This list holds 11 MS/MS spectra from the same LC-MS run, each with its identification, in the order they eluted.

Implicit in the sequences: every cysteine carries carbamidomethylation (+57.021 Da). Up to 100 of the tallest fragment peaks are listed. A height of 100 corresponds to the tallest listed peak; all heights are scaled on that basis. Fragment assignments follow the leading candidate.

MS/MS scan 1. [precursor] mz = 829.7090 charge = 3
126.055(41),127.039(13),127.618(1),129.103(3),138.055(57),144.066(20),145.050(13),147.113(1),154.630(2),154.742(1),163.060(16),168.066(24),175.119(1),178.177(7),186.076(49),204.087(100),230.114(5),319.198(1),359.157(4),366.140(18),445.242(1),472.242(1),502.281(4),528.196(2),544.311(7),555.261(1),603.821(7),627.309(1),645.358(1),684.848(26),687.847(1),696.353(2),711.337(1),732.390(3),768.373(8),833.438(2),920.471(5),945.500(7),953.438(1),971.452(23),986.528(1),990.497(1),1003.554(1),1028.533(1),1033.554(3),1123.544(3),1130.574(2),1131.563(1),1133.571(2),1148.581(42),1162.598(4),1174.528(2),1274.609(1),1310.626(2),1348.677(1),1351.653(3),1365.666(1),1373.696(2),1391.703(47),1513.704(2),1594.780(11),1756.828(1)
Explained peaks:
129.103,y1-H2O
138.055,HexNAc fragment
144.066,HexNAc fragment
147.113,y1
168.066,HexNAc-2H2O
186.076,HexNAc-H2O
204.087,HexNAc
230.114,b2
359.157,b3
366.140,HexHexNAc
472.242,b4
528.196,Hex2HexNAc
544.311,y6
645.358,y7
696.353,Y0++
732.390,y8
833.438,y9
920.471,y10
1033.554,y11
1162.598,y12
1391.703,Y0
1594.780,Y1
Sequence: TQELSTSTPAAGTK with O-linked sugar of composition HexNAc3Hex3 (+1095.397 Da); the site is not settled [90%]

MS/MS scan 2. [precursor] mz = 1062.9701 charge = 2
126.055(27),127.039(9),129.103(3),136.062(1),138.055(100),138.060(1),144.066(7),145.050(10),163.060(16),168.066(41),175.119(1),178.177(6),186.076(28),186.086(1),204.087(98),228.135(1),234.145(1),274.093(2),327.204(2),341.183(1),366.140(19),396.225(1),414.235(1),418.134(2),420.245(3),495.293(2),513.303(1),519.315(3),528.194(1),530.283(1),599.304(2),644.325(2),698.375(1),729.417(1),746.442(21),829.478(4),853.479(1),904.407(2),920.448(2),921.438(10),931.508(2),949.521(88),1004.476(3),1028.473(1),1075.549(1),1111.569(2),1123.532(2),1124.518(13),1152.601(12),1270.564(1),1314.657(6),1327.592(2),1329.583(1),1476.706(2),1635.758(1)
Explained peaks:
129.103,y1-H2O
138.055,HexNAc fragment
144.066,HexNAc fragment
168.066,HexNAc-2H2O
186.076,HexNAc-H2O
204.087,HexNAc
228.135,b2
234.145,y2
327.204,b3
366.140,HexHexNAc
396.225,b4-H2O
414.235,b4
420.245,y4
495.293,b5-H2O
513.303,b5
519.315,y5
528.194,Hex2HexNAc
746.442,Y0
949.521,Y1
1152.601,Y2
1314.657,Y3
1476.706,Y4
Sequence: INVSVSK with an N-glycan of about 1378 Da, composition not settled [90%]

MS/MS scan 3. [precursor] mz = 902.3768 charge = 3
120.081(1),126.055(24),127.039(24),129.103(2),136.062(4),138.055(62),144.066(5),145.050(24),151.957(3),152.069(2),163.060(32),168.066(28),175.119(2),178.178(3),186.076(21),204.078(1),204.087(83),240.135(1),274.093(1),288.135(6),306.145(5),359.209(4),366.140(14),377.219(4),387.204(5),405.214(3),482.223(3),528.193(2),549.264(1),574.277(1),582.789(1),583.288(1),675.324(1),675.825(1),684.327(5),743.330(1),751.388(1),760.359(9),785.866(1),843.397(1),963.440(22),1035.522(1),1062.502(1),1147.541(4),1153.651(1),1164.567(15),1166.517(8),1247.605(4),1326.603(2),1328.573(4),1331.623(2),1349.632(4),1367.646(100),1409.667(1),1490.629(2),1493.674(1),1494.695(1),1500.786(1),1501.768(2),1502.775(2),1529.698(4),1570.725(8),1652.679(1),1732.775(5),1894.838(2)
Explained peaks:
120.081,Imm-F
138.055,HexNAc fragment
144.066,HexNAc fragment
168.066,HexNAc-2H2O
175.119,y1
186.076,HexNAc-H2O
204.087,HexNAc
288.135,b3-H2O
306.145,b3
366.140,HexHexNAc
377.219,a4
387.204,b4-H2O
405.214,b4
528.193,Hex2HexNAc
549.264,y5
582.789,Y0++
583.288,Y0++ isotope
684.327,Y1++
743.330,b8-NH3
760.359,b8
785.866,Y2++
843.397,b9-H2O
1164.567,Y0
1367.646,Y1
1570.725,Y2
1732.775,Y3
1894.838,Y4
Sequence: FGTVPNGSTER carrying about 1541 Da of N-glycan of unsettled composition [90%]

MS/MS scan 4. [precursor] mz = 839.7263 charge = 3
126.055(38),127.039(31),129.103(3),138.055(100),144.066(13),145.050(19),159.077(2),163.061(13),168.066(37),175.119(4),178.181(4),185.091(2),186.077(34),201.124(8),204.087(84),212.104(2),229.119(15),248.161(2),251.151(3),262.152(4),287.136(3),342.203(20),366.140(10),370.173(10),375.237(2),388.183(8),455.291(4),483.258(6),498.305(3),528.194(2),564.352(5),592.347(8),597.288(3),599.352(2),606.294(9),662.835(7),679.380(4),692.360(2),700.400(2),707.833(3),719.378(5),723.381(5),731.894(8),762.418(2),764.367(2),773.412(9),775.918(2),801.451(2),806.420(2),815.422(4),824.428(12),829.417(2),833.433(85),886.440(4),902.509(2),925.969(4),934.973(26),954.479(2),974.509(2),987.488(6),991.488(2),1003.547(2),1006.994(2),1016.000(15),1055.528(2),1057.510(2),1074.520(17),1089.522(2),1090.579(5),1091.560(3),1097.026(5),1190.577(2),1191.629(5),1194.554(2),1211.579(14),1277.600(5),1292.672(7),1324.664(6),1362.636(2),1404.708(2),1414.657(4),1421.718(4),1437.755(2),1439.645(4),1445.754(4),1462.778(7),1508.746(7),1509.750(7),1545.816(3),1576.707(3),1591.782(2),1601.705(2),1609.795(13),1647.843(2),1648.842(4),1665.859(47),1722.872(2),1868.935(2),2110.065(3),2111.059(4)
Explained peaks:
138.055,HexNAc fragment
144.066,HexNAc fragment
159.077,internal TG
168.066,HexNAc-2H2O
175.119,y1
186.077,HexNAc-H2O
201.124,a2
204.087,HexNAc
229.119,b2
251.151,internal LH
262.152,y2
342.203,b3
366.140,HexHexNAc
375.237,y3
455.291,b4
528.194,Hex2HexNAc
564.352,a5
592.347,b5
679.380,b6
731.894,Y0++
762.418,b7-H2O
833.433,Y1++
934.973,Y2++
974.509,b9
1016.000,Y3++
1097.026,Y4++
1462.778,Y0
1665.859,Y1
1868.935,Y2
Sequence: DIILHSTGHNISR plus an N-glycan near 1054 Da; its composition is open [90%]

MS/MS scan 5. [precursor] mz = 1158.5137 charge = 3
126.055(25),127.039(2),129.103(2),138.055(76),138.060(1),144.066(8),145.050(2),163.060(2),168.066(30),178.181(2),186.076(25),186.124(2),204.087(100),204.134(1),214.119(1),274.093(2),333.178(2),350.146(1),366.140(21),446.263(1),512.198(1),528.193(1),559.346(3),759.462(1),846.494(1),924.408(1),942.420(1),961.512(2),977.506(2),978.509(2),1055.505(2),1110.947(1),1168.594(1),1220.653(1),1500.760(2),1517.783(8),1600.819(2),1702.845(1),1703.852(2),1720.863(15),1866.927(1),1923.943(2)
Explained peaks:
129.103,y1-H2O
138.055,HexNAc fragment
144.066,HexNAc fragment
168.066,HexNAc-2H2O
186.076,HexNAc-H2O
186.124,a2
204.087,HexNAc
204.134,y2
214.119,b2
333.178,y3
366.140,HexHexNAc
446.263,y4
512.198,HexHexNAcFuc
528.193,Hex2HexNAc
559.346,y5
759.462,y7
846.494,y8
942.420,b9-NH3
1055.505,b10-NH3
1168.594,b11-NH3
1517.783,Y0
1720.863,Y1
1866.927,Y1+Fuc
1923.943,Y2
Sequence: NVETNNSTVLIEGK plus an N-glycan near 1956 Da; its composition is open [90%]

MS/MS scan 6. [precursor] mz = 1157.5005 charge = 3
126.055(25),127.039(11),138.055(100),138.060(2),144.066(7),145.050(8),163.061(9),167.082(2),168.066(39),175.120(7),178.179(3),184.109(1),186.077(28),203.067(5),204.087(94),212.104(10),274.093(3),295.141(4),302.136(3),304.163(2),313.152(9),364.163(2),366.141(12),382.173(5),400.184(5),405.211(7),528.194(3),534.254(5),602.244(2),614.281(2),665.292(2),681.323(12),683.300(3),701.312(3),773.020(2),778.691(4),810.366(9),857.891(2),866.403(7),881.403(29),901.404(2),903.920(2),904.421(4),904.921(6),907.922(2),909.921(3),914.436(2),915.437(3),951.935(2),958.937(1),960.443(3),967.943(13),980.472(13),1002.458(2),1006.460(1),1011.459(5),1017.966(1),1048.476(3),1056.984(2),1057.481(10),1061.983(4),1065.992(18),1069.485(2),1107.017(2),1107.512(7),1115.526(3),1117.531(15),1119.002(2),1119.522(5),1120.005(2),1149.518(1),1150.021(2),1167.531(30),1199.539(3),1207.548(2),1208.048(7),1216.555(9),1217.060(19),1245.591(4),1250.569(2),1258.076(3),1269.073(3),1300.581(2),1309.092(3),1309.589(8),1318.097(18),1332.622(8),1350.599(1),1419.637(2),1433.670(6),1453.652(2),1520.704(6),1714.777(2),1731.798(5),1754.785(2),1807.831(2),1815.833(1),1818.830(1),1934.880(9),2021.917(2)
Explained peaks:
138.055,HexNAc fragment
144.066,HexNAc fragment
168.066,HexNAc-2H2O
175.120,y1
184.109,internal PN-CO
186.077,HexNAc-H2O
203.067,b2
204.087,HexNAc
212.104,internal PN
295.141,internal PNT-H2O
302.136,b3
304.163,y2
313.152,internal PNT
366.141,HexHexNAc
400.184,internal PNTS
405.211,y3
528.194,Hex2HexNAc
534.254,y4
614.281,b6
681.323,y5
683.300,b7-H2O
701.312,b7
810.366,y6
857.891,y15-NH3++
866.403,y15++
881.403,y7
901.404,y16-NH3++
909.921,y16++
951.935,y17-NH3++
960.443,y17++
980.472,y8
1056.984,y19-H2O++
1057.481,y19-NH3++
1065.992,y19++
1107.017,y20-NH3++
1115.526,y20++
1117.531,y9
1216.555,Y0++
1217.060,Y0++ isotope
1245.591,y10
1318.097,Y1++
1332.622,y11
1419.637,Y2++
1433.670,y12
1520.704,y13
1714.777,y15-NH3
1731.798,y15
1818.830,y16
Sequence: SDVPNTSPNSTSQHVAEFETER, glycosylated (about 1038 Da of glycan, composition uncertain) [90%]

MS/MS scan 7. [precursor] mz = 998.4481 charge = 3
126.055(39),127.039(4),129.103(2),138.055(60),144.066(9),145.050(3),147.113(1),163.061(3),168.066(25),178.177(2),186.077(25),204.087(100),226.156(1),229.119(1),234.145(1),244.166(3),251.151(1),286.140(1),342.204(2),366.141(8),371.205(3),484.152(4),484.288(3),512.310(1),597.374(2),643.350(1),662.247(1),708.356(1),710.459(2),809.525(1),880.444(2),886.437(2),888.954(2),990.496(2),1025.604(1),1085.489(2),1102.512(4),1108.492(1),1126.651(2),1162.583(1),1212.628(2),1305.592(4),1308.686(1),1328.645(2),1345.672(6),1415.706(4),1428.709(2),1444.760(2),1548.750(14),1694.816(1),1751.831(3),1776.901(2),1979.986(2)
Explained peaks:
129.103,y1-H2O
138.055,HexNAc fragment
144.066,HexNAc fragment
147.113,y1
168.066,HexNAc-2H2O
186.077,HexNAc-H2O
204.087,HexNAc
234.145,y2
251.151,internal IH
366.141,HexHexNAc
371.205,y3
484.288,y4
597.374,y5
710.459,y6
809.525,y7
888.954,Y0++
990.496,Y1++
1025.604,y9
1126.651,y10
1776.901,Y0
1979.986,Y1
Sequence: FTCN[Glycan:HexNAc2Hex5]QTTDVIIIHSK [90%]
Calculated monoisotopic mass: 2992.3105 Da

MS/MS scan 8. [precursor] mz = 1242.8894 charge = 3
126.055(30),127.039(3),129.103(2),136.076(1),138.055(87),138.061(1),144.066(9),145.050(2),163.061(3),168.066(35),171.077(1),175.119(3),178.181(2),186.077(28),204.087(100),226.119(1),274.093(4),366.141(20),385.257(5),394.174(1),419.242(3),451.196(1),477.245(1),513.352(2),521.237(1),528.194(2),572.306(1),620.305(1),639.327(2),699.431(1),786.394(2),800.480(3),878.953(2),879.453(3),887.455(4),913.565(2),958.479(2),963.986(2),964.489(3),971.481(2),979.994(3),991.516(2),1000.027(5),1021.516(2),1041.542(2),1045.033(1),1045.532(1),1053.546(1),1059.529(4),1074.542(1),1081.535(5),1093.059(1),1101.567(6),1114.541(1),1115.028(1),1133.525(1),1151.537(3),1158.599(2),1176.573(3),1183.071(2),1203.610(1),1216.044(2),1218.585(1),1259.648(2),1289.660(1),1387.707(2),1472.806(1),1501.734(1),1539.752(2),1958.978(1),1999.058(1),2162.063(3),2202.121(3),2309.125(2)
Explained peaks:
129.103,a2
136.076,Imm-Y
138.055,HexNAc fragment
144.066,HexNAc fragment
168.066,HexNAc-2H2O
175.119,y1
186.077,HexNAc-H2O
204.087,HexNAc
366.141,HexHexNAc
419.242,y3
528.194,Hex2HexNAc
639.327,y5
786.394,y6
958.479,y8
1000.027,Y0++
1059.529,y9
1101.567,Y1++
1158.599,y10
1259.648,y11
1387.707,y12
1501.734,y13
1999.058,Y0
2202.121,Y1
Sequence: VGVNKNQTVTATFGYPFR, glycosylated (about 1728 Da of glycan, composition uncertain) [90%]

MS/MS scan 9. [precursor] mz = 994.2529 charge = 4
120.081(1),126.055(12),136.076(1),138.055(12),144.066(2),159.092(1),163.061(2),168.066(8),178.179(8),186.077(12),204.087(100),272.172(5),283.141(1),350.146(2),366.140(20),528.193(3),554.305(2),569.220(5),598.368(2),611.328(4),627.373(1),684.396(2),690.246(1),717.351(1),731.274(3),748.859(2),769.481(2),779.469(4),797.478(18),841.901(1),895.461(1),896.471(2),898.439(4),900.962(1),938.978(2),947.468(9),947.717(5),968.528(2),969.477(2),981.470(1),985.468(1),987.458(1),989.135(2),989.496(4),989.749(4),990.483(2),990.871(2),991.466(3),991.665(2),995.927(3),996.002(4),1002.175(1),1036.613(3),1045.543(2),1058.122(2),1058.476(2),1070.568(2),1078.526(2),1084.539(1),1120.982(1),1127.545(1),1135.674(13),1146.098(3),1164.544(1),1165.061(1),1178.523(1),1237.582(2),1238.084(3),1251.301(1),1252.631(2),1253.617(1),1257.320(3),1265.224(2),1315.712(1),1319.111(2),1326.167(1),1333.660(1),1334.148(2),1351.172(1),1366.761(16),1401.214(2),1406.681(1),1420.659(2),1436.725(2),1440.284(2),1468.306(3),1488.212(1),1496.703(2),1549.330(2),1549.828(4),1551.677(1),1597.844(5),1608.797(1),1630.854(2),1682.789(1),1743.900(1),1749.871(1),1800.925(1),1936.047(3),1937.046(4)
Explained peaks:
138.055,HexNAc fragment
144.066,HexNAc fragment
168.066,HexNAc-2H2O
186.077,HexNAc-H2O
204.087,HexNAc
283.141,internal PGQ
366.140,HexHexNAc
528.193,Hex2HexNAc
627.373,b6
684.396,b7
769.481,a8
779.469,b8-H2O
797.478,b8
1036.613,b11
1135.674,b12
1265.224,Y0++
1366.761,Y1++
1468.306,Y2++
1549.330,Y3++
1549.828,Y3++ isotope
Sequence: ALVTLEGIPAAVPGQPAELQLN[Glycan:HexNAc4Hex3Fuc1]VTK [90%]
Calculated monoisotopic mass: 3972.9553 Da

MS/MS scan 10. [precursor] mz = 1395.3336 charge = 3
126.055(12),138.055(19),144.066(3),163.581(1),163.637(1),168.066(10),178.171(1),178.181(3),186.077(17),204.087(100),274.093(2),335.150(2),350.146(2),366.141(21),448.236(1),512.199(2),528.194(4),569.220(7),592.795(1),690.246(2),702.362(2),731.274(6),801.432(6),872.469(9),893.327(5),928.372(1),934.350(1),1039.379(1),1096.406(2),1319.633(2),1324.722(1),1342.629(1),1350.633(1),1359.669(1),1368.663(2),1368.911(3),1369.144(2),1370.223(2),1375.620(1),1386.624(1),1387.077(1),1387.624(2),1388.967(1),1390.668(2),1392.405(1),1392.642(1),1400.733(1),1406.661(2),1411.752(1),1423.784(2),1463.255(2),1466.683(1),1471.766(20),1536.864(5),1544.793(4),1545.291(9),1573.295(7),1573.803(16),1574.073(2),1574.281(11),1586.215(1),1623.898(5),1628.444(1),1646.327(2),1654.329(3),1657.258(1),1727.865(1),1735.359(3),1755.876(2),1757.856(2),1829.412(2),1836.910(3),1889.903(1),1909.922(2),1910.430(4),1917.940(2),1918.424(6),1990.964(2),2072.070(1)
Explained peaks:
138.055,HexNAc fragment
144.066,HexNAc fragment
168.066,HexNAc-2H2O
186.077,HexNAc-H2O
204.087,HexNAc
335.150,y2
366.141,HexHexNAc
448.236,y3
512.199,HexHexNAcFuc
528.194,Hex2HexNAc
702.362,b6
801.432,b7
872.469,b8
1324.722,b12
1370.223,Y0++
1423.784,b13
1471.766,Y1++
1536.864,b14
1544.793,Y1+Fuc++
1545.291,Y1+Fuc++ isotope
1573.295,Y2++
1573.803,Y2++ isotope
1623.898,b15
1646.327,Y2+Fuc++
1654.329,Y3++
1735.359,Y4++
Sequence: AAPYWIVAPQNLVLSPGEN[Glycan:HexNAc4Hex3Fuc1]GTLICR [90%]
Calculated monoisotopic mass: 4182.9553 Da

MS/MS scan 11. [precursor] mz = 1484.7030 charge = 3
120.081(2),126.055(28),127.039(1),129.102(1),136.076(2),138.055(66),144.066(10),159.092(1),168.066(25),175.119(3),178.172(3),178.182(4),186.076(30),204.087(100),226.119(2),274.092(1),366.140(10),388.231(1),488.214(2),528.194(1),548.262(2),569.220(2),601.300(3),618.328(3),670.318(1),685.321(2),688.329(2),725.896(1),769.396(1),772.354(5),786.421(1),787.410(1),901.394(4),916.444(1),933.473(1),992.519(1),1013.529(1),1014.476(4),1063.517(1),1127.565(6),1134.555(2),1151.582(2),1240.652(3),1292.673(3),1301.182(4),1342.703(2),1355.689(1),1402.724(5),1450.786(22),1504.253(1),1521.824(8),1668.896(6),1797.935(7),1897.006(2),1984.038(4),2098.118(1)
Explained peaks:
120.081,Imm-F
138.055,HexNAc fragment
144.066,HexNAc fragment
168.066,HexNAc-2H2O
175.119,y1
186.076,HexNAc-H2O
204.087,HexNAc
226.119,b3-H2O
366.140,HexHexNAc
388.231,y4
488.214,b5-NH3
528.194,Hex2HexNAc
548.262,y5
601.300,b6-NH3
618.328,b6
685.321,y6
688.329,b7-NH3
725.896,y13++
772.354,y7
786.421,b8-H2O
901.394,y8
916.444,b9-NH3
933.473,b9
992.519,y18++
1014.476,y9
1063.517,b10-NH3
1127.565,y10
1134.555,b11-NH3
1151.582,b11
1240.652,y11
1301.182,Y0++
1402.724,Y1++
1450.786,y13
1504.253,Y2++
1521.824,y14
1668.896,y15
1797.935,y16
1897.006,y17
1984.038,y18
Sequence: ATAFNLSVEFAPIILLESHCAAAR plus an N-glycan near 1851 Da; its composition is open [90%]

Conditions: Proteins reduced (DTT), alkylated (iodoacetamide), trypsin digested twice, desalted on C18/HLB; intact glycopeptides enriched by Oasis MAX and/or ZIC-HILIC in different orders; some treated with exoglycosidases; LC-MS/MS on Orbitrap Fusion Lumos with stepped collision energy. Experimental condition: organism: Mus musculus; material: brain; treatment: untreated; extract: MAX glycopeptide enrichment. Enzymatic digestion was performed using trypsin. Note that the data were acquired on Orbitrap Fusion Lumos with HCD fragmentation.